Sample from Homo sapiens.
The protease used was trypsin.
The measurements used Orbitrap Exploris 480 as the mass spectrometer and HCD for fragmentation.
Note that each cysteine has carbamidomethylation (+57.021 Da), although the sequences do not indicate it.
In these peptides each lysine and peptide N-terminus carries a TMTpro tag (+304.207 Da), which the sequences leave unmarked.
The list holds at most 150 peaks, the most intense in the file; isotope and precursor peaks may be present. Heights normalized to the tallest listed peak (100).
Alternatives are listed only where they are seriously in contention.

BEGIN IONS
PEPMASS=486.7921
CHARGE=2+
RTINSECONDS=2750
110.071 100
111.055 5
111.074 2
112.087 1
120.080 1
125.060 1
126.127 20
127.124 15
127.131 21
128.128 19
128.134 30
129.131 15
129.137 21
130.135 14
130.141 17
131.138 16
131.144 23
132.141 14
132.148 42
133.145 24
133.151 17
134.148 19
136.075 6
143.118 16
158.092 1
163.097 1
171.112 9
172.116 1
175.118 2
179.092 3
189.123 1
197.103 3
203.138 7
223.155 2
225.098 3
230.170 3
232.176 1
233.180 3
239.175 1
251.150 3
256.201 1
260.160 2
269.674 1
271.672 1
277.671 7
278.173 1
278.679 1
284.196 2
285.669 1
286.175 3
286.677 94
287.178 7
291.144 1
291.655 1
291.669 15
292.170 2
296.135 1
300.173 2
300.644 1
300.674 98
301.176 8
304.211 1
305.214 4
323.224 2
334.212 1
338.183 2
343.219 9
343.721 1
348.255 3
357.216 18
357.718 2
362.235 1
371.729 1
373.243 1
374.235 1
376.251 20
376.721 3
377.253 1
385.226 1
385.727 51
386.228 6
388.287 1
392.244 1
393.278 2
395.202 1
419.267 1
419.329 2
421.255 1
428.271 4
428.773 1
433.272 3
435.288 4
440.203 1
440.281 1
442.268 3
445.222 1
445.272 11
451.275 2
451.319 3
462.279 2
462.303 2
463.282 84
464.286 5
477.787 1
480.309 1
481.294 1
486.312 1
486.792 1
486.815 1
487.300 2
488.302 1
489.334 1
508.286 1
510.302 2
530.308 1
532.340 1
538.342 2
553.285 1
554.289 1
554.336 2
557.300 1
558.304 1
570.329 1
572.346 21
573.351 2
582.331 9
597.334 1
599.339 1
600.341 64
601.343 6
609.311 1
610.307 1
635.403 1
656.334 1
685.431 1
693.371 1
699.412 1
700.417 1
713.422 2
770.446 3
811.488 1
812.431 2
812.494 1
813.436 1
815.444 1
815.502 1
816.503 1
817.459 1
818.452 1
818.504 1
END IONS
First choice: ASHLGLA - fairly confident, 95%
Modifications: only the fixed ones
Molecular formula: C37[13C]7H74N10[15N]2O12
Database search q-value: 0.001
Protein: Complement C3 (C3, P01024)
Protein positions: 741-747
Protein's organism: Homo sapiens
Ion assignments:
110.071 → imm. H
463.282 → b2
600.341 → b3
385.727 → b5++
132.148 → reporter ion
128.134 → reporter ion
133.145 → reporter ion
131.144 → reporter ion
127.131 → reporter ion
129.137 → reporter ion
572.346 → a3
126.127 → reporter ion
376.251 → b1
134.148 → reporter ion
128.128 → reporter ion
357.216 → b4++
133.151 → reporter ion
130.141 → reporter ion
131.138 → reporter ion
143.118 → internal LG-CO
129.131 → reporter ion
127.124 → reporter ion
132.141 → reporter ion
130.135 → reporter ion
445.272 → b2-H2O
171.112 → internal LG
582.331 → b3-H2O
203.138 → y2
601.343 → b3 13C
386.228 → b5++ 13C
464.286 → b2 13C
435.288 → a2
305.214 → tag ion
197.103 → internal SH-CO
251.150 → internal HL
770.446 → b5
348.255 → a1
376.721 → b5-H2O++
225.098 → internal SH
442.268 → b6++
357.718 → b4++ 13C
573.351 → a3 13C
338.183 → internal SHL
510.302 → y5
284.196 → internal LGL
260.160 → y3
223.155 → internal HL-CO
111.074 → imm. H 13C
713.422 → b4
477.787 → parent-H2O++
486.792 → parent++
377.253 → b1 13C
685.431 → a4
597.334 → y6
373.243 → y4
395.202 → internal SHLG
421.255 → internal HLGL
172.116 → internal LG 13C